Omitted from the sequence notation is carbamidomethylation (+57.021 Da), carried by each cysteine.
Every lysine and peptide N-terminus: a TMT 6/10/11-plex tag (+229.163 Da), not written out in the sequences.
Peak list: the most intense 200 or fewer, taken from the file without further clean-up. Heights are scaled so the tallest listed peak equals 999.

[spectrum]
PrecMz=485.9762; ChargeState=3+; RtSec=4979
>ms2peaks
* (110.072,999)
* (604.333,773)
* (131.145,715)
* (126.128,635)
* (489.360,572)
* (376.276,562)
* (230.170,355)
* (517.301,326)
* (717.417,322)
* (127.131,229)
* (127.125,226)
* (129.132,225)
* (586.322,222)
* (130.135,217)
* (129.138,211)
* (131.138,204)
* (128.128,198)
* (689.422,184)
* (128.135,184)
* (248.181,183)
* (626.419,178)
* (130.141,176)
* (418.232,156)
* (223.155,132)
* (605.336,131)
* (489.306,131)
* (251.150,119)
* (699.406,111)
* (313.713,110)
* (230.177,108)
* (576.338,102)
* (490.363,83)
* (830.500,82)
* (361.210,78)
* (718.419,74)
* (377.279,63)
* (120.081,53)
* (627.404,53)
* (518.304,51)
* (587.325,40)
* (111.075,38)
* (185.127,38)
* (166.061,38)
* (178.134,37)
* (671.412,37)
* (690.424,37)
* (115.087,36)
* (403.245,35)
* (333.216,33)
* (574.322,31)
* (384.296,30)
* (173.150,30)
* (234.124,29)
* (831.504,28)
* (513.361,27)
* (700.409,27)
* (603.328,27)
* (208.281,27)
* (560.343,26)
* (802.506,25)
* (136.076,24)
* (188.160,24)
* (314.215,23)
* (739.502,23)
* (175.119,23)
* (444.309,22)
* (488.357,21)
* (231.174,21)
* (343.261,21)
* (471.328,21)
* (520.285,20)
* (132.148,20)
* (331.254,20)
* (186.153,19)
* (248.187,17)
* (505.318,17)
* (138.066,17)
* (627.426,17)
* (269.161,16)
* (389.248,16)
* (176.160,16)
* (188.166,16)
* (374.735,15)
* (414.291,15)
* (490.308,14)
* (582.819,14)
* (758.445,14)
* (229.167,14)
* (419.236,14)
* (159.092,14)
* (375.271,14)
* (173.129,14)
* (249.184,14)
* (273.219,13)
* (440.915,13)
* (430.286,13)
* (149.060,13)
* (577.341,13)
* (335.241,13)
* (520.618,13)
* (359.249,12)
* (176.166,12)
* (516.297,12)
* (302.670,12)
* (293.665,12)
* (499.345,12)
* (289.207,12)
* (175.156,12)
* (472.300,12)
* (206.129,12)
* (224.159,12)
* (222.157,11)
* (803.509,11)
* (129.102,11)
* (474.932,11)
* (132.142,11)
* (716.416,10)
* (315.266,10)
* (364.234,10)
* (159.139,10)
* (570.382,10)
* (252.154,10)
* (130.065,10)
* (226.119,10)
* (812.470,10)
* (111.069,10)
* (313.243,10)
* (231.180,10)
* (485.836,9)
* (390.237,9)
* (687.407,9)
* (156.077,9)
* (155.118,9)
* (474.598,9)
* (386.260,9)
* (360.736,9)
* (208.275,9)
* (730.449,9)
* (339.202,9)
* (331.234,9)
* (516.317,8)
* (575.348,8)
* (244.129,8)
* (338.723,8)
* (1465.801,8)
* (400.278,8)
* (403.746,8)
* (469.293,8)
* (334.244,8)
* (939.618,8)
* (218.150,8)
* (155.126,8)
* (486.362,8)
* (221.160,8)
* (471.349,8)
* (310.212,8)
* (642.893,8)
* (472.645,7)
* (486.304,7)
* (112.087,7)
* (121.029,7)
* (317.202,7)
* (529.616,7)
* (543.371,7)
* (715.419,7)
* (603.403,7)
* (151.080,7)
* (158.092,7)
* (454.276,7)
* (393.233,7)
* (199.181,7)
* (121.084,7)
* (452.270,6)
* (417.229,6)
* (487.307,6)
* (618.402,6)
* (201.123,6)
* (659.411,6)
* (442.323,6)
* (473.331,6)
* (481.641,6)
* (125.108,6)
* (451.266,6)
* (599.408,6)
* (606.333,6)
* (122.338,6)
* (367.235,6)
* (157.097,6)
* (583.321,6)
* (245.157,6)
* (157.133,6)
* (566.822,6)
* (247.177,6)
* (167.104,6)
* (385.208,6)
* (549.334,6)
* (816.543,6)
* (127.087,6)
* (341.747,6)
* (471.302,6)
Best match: MGVSLIHLK (0.99)
Chemical formula: C61[13C]8H120N14[15N]2O15S; Calculated monoisotopic mass: 1454.9049 Da; Intensity explained: 82%; Protein: ER degradation-enhancing alpha-mannosidase-like protein 3 (EDEM3, Q9BZQ6); Neutral mass: 1454.907 Da
Peak identities:
- y1, 376.28
- y2, 489.36
- y3, 626.42
- y3^2+, 313.71
- y4, 739.50
- y6, 939.62
- b1, 361.21
- b2, 418.23
- b3, 517.30
- b4, 604.33
- b5, 717.42
- b6, 830.50
- y1-NH3, 359.25
- y2-H2O, 471.35
- b4-H2O, 586.32
- b5-H2O, 699.41
- a1, 333.22
- a2, 390.24
- a3, 489.31
- a4, 576.34
- a5, 689.42
- a6, 802.51
- internal-GV-CO, 129.10
- internal-GV, 157.10
- internal-SL-CO, 173.13
- internal-SL, 201.12
- internal-IH-CO, 223.16
- internal-GVS-H2O, 226.12
- internal-GVS, 244.13
- internal-IH, 251.15
- internal-LIH, 364.23
- internal-SLIH, 451.27
- immonium H, 110.07
- cleaved tag, 230.17
- reporter, 126.13
- reporter, 127.13
- reporter, 127.13
- reporter, 128.13
- reporter, 128.14
- reporter, 129.13
- reporter, 129.14
- reporter, 130.14
- reporter, 130.14
- reporter, 131.14
- reporter, 131.15
- immonium H iso1, 111.08
- reporter iso1, 132.14
- reporter iso1, 132.15
- internal-IH-CO iso1, 224.16
- cleaved tag iso1, 231.17
- internal-IH iso1, 252.15
- y3^2+ iso1, 314.22
- y1 iso1, 377.28
- b2 iso1, 419.24
- a3 iso1, 490.31
- y2 iso1, 490.36
- b3 iso1, 518.30
- a4 iso1, 577.34
- b4-H2O iso1, 587.33
- b4 iso1, 605.34
- y3 iso1, 627.43
- a5 iso1, 690.42
- b5-H2O iso1, 700.41
- b5 iso1, 718.42
- a6 iso1, 803.51
- b6 iso1, 831.50

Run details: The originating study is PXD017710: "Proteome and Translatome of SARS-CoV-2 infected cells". Sample from Homo sapiens. Experimental condition: run type: fraction series; material: cells; fraction: 8. enzyme=trypsin. How were the spectra acquired? On Q Exactive HF, using HCD.